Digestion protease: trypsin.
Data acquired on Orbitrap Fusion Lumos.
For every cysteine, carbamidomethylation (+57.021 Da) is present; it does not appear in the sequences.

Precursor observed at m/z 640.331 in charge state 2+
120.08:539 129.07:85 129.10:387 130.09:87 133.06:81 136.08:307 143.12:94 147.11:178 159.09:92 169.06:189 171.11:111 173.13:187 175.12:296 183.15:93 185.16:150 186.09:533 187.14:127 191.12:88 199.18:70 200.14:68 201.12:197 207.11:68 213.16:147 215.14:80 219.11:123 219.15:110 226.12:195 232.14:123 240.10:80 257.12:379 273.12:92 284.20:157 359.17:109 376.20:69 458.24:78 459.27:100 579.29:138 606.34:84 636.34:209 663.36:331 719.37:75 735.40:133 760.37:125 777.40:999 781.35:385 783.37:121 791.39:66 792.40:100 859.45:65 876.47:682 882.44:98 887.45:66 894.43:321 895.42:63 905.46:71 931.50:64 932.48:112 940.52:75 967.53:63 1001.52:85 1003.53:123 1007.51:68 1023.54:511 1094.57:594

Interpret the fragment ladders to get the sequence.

A precursor at m/z 640.331 with charge 2+ means a neutral mass of 1278.647 Da.

Reading from the C-terminal end, the y series starts at water plus a proton (19.018):
y1 175.12: +156.10 = R
y2 232.14: +57.02 = G
y4 459.27: +227.13 = a gap consistent with A + R, or L/I + N, or Q + V
y5 606.34: +147.07 = F
y6 663.36: +57.02 = G
y7 777.40: +114.04 = N
y8 876.47: +99.07 = V
y9 1023.54: +147.07 = F
y10 1094.57: +71.03 = A
Last y -> MH+ (whole peptide): 185.08 = a gap consistent with A + N, or G + Q

In the b series, reading runs from the N-terminus and begins at a proton (1.007):
b2 186.09: +185.08 = a gap consistent with A + N, or G + Q
b3 257.12: +71.03 = A

That gives <185.08>AFVNGF<227.13>GR; these steps do not settle the rest.

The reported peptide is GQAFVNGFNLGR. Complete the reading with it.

- GQ: calculated 185.080, observed 185.08
- NL: calculated 227.127, observed 227.13
The whole peptide comes to 1278.647 Da, against 1278.647 measured.

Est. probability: 0.98
Identified fragments: {"y1": 175.12, "y2": 232.14, "y4": 459.27, "y5": 606.34, "y6": 663.36, "y7": 777.40, "y8": 876.47, "y9": 1023.54, "y10": 1094.57, "b2": 186.09, "b3": 257.12, "y7-NH3": 760.37, "y8-NH3": 859.45, "b2-NH3": 169.06, "b3-NH3": 240.10, "internal LG-CO": 143.12, "internal LG": 171.11, "internal AF-CO": 191.12, "internal AF": 219.11, "immonium F": 120.08}